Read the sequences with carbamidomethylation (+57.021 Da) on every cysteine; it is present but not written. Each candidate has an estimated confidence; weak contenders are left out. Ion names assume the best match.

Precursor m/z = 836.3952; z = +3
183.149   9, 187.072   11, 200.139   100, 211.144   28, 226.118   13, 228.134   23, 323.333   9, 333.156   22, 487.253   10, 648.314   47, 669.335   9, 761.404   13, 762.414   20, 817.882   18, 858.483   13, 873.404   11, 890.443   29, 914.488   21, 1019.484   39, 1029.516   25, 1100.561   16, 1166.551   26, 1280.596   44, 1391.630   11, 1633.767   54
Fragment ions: {"y(4)": 648.314, "y(5)": 761.404, "y(6)": 890.443, "y(7)": 1019.484, "y(8)": 1166.551, "y(9)": 1280.596, "y(12)": 1633.767, "b(2)": 228.134, "y(10)-NH3": 1391.630, "a(2)": 200.139, "internal IP-CO": 183.149, "internal IP": 211.144, "internal PQ": 226.118, "internal PLFE": 487.253}
What it could be:
1) NIPLFECPQQNFEEIYYFR (90%)
Modifications: only the fixed ones
Elemental formula: C117H163N27O33S
Monoisotopic mass: 2506.1627 Da
Precursor mass error: +0.4 ppm
Bond coverage: 8 of 18
Observed mass: 2506.164 Da
Residues the ladder does not order: N1-I2, P3-C7, P8-Q10, Y16-R19

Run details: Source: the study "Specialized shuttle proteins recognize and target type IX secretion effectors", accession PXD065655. The sample was sourced from Flavobacterium johnsoniae. Recorded for this sample: strain: CJ1827 (streptomycin-resistant derivative of ATCC 17061); material: cell lysate; medium: Casitone Yeast Extract (CYE); extract: anti-GFP co-immunoprecipitation after DSSO cross-linking. Proteolytic enzyme: trypsin. Spectrometer: Q Exactive Plus. Peaks come from MaxQuant's processed lists, in which most multiply charged fragments are given as 1+.